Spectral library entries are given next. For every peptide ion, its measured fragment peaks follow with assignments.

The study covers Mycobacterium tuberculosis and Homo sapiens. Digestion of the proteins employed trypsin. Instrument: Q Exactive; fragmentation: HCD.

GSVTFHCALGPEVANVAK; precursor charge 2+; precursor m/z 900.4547
101.071	21	?
102.055	7	imm. E
110.071	93	imm. H
115.086	12	?
120.081	55	imm. F
125.884	12	?
129.102	100	y_1-H2O
130.086	38	y_1-NH3
136.075	48	?
147.112	73	y_1
155.081	11	internal GP
159.091	12	?
175.118	33	?
183.112	8	?
186.087	25	internal AN
186.123	11	?
187.143	8	?
199.108	10	internal PE-CO
200.139	9	y_2-H2O
201.123	49	y_2-NH3
209.165	12	?
210.148	30	?
213.083	8	?
216.133	10	a_3
218.149	71	y_2
226.119	37	b_3-H2O
227.101	25	internal PE
229.117	20	internal EV
241.074	27	internal HC
244.129	11	b_3
257.139	8	?
282.143	7	?
284.123	37	internal GPE
285.130	11	?
285.155	27	internal VAN
312.111	23	internal HCA
317.217	27	y_3
326.168	12	internal PEV
327.164	39	b_4-H2O
345.175	27	b_4
355.196	10	?
356.192	8	internal ANVA
386.180	10	internal TFH
388.143	10	internal FHC
414.235	10	y_4-NH3
425.191	10	internal HCAL
429.210	9	?
431.262	42	y_4
432.258	9	?
435.332	33	?
446.236	8	?
453.342	82	?
454.226	10	?
456.225	10	?
474.232	9	b_5-H2O
482.213	10	?
502.296	43	y_5
503.541	21	?
528.246	9	?
600.278	46	b_12++
601.298	12	?
629.299	52	b_6
635.804	22	?
649.808	12	b_13++
650.311	25	?
654.836	36	y_13++
685.329	7	b_14++
704.317	9	a_7
732.306	39	b_7
776.355	7	?
779.394	7	?
780.393	7	?
803.349	60	b_8
804.337	12	?
827.455	29	y_8
877.474	36	?
884.482	77	y_9
888.426	10	?
898.420	12	b_9-H2O
902.430	11	?
916.429	59	b_9
954.458	9	?
956.441	9	?
962.416	9	?
973.453	48	b_10
997.554	30	y_10
998.572	10	?
1068.593	35	y_11
1171.607	49	y_12
1172.595	28	?
1182.038	13	?
1199.538	45	b_12
1202.536	10	?
1295.472	9	?
1298.615	8	b_13
1308.657	36	y_13
1369.633	8	b_14
1455.699	9	?
1456.734	9	?
1484.700	8	?
Certainty: 99%

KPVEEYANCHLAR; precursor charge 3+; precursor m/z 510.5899
100.112	6	?
101.071	15	?
102.055	17	imm. E
104.053	3	?
110.071	100	imm. H
112.087	5	imm. R-NH3
115.086	6	?
116.070	6	?
120.080	14	?
129.066	4	?
129.102	63	?
130.086	15	?
136.075	37	imm. Y
141.102	34	?
147.112	18	?
158.092	7	y_1-NH3
159.112	5	?
166.061	5	?
167.092	6	?
169.096	39	?
169.133	31	?
173.128	15	?
175.118	40	y_1
183.076	4	?
183.149	40	?
185.164	7	?
187.106	6	?
187.144	3	?
195.089	10	?
197.128	14	?
199.180	9	?
201.123	15	?
203.102	5	?
209.163	3	?
211.143	16	?
213.086	5	?
215.138	3	?
217.136	6	?
227.175	21	?
229.117	6	?
231.096	7	?
233.128	6	?
235.117	6	?
246.155	9	y_2
248.652	6	y_4++
249.157	6	?
250.121	9	?
251.149	7	?
252.108	6	?
259.090	3	?
261.122	3	?
267.108	3	?
282.180	10	?
289.160	3	?
337.153	6	?
359.238	9	y_3
381.149	5	?
388.228	11	?
424.183	19	?
440.208	3	?
455.211	6	internal PVEE
475.235	14	?
484.262	5	?
496.295	7	y_4
501.312	5	?
504.241	3	?
532.781	3	?
533.284	5	?
539.213	6	?
548.778	5	?
580.246	6	?
584.305	5	?
587.313	5	?
587.818	9	?
588.348	24	?
588.794	3	?
599.304	6	y_5
626.243	30	?
645.314	3	?
676.370	3	?
690.334	5	?
699.374	4	?
701.335	5	y_12++
713.345	9	y_6
717.388	12	?
721.322	6	?
739.326	55	?
784.377	9	y_7
786.410	7	?
811.374	5	?
818.403	6	?
823.447	3	?
852.412	31	?
901.438	6	?
947.444	4	y_8
949.466	5	?
1064.552	7	?
1076.479	3	y_9
1205.523	6	y_10
1206.549	9	?
Certainty: 90%